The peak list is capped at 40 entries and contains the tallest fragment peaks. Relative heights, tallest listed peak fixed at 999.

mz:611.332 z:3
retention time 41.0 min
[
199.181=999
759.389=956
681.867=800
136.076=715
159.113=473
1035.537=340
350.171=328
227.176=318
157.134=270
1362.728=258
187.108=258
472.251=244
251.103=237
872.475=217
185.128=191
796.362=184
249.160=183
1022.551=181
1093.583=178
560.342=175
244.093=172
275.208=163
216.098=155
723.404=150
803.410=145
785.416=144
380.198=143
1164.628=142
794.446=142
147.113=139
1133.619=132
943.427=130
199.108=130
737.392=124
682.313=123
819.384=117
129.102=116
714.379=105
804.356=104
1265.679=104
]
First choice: IINEPTAAS(+27.99)LAYGLDKK, probability 85%
Monoisotopic mass: 1830.9727 Da
Share of listed intensity explained: 58%
Cleavages seen: 11 of 16
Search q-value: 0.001
Protein match: Chaperone protein DnaK2 (dnaK2, P22358)
Protein positions: 168-184
Organism: Synechocystis sp.
Ion assignments: 129.102 = y1-H2O, 136.076 = immonium Y, 147.113 = y1, 157.134 = internal-LA-CO, 185.128 = internal-LA, 187.108 = y3-NH3^2, 199.108 = internal-PT, 199.181 = a2, 216.098 = internal-NE-CO, 227.176 = b2, 244.093 = internal-NE, 275.208 = y2, 560.342 = y5, 681.867 = y13^2, 723.404 = y6, 794.446 = y7, 803.410 = y15^2, 1022.551 = y9, 1093.583 = y10, 1164.628 = y11, 1265.679 = y12, 1362.728 = y13

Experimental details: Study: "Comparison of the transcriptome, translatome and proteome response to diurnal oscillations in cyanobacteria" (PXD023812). The sample was prepared from Synechocystis sp. PCC 6803 substr. GT-I. Sample conditions: strain: PCC 6803 substrain GT-I; material: cells; medium: BG-11; setting: turbidostat photobioreactor, artificial day-night light regime, 7% CO2. Digested with trypsin. Acquisition details: instrument Q Exactive HF, fragmentation HCD.